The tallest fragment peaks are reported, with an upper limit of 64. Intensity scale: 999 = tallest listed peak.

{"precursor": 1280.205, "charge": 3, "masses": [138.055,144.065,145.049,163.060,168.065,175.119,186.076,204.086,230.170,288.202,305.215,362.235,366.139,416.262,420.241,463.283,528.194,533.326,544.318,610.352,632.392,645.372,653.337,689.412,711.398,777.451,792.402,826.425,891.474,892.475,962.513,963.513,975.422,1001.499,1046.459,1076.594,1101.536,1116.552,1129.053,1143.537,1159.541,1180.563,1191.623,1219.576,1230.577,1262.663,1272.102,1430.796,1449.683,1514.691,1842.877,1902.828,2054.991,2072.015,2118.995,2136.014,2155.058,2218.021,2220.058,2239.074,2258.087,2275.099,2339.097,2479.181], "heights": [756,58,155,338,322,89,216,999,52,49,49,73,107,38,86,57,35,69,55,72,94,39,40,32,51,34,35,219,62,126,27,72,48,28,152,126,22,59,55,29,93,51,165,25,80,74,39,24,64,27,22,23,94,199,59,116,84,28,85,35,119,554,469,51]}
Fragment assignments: HexNAc fragment oxonium = 138.055 | HexNAc fragment oxonium = 144.065 | HexNAc-2H2O oxonium = 168.065 | y1 = 175.119 | HexNAc-H2O oxonium = 186.076 | HexNAc oxonium = 204.086 | y2 = 288.202 | intact tag = 305.215 | b1 = 362.235 | HexHexNAc oxonium = 366.139 | y3 = 416.262 | b2 = 463.283 | Hex2HexNAc oxonium = 528.194 | y4 = 544.318 | b3 = 610.352 | y5 = 645.372 | b4 = 711.398 | y6 = 792.402 | b5 = 826.425 | b6 = 975.422 | b7 = 1046.459 | b8 = 1159.541 | b9 = 1230.577 | Y0 = 2136.014 | Y1 = 2339.097
Plausible peptides: {"[+304.2071]-GTFTDC[+45.9877]ALAN[+1702.5813]M[+15.9949]TQQIR": "90%"}
Protein's organism: Mus musculus

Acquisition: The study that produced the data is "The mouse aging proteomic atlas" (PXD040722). Taxon: Mus musculus. The sample: strain: C57BL/6J; genotype: wild type; mixed in run: ages 6, 15, 24 and 30 months. Protease used: trypsin. These spectra were measured on Orbitrap Fusion Lumos.